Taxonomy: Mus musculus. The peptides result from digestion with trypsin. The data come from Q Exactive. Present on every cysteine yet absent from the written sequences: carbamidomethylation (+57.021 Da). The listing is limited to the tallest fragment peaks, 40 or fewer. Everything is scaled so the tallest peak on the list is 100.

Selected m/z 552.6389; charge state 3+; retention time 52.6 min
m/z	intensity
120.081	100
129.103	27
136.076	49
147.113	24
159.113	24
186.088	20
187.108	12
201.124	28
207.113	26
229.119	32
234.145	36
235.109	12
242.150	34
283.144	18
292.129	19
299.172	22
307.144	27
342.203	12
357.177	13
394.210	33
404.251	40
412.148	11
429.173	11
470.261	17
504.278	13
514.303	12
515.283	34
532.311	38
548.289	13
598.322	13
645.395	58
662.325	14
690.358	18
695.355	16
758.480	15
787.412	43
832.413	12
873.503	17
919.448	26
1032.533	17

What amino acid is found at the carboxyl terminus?
K, that is, lysine.

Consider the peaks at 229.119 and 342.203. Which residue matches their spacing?
The spacing of 113.084 matches leucine or isoleucine (L/I), whose residue mass is 113.084.

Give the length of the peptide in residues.
15 residues in total.

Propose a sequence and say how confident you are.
{"LDLQQGQDLLQGLSK": "very strong"}

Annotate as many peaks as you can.
129.103: y1-H2O; 147.113: y1; 201.124: a2; 229.119: b2; 234.145: y2; 299.172: internal LQG; 342.203: b3; 357.177: internal DLQ; 404.251: y4; 429.173: internal QGQD; 470.261: b4; 514.303: y5-H2O; 515.283: y5-NH3; 532.311: y5; 598.322: b5; 645.395: y6; 758.480: y7; 873.503: y8

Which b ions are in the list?
b2, b3, b4 and b5.

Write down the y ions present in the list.
y1, y2, y4, y5, y6, y7 and y8.